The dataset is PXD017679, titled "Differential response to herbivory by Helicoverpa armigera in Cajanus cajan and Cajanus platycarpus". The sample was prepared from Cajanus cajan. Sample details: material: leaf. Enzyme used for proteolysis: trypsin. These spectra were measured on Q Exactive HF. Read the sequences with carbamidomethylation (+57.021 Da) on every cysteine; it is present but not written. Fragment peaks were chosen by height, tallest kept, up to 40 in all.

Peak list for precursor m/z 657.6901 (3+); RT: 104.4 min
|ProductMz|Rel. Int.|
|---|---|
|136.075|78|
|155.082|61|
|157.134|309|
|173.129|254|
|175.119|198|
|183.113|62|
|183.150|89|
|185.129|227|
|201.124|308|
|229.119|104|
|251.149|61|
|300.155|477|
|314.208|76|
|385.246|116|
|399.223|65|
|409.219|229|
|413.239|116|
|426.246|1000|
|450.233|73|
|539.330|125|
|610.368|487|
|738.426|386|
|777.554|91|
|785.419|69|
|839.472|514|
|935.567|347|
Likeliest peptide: ALDLVEFTGSVTQAIPGPR
Posterior probability: 99%
Formula: C88H143N23O28
Precursor error: +0.6 ppm
Intensity explained: 84%
Bonds covered: 9 of 18
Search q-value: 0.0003
Protein match: Armadillo-like repeats domain-containing protein (KK1_032650, A0A151RTB2)
Position in protein: 80-98
Species: Cajanus cajan
Measured neutral mass: 1970.048 Da
Interpreted peaks:
155.082 int(PG)
157.134 a2
173.129 int(VT-CO)
175.119 y1
183.113 int(VT-H2O)
185.129 b2
201.124 int(VT)
229.119 int(LD)
300.155 b3
385.246 a4
409.219 y4-NH3
413.239 b4
426.246 y4
539.330 y5
610.368 y6
738.426 y7
839.472 y8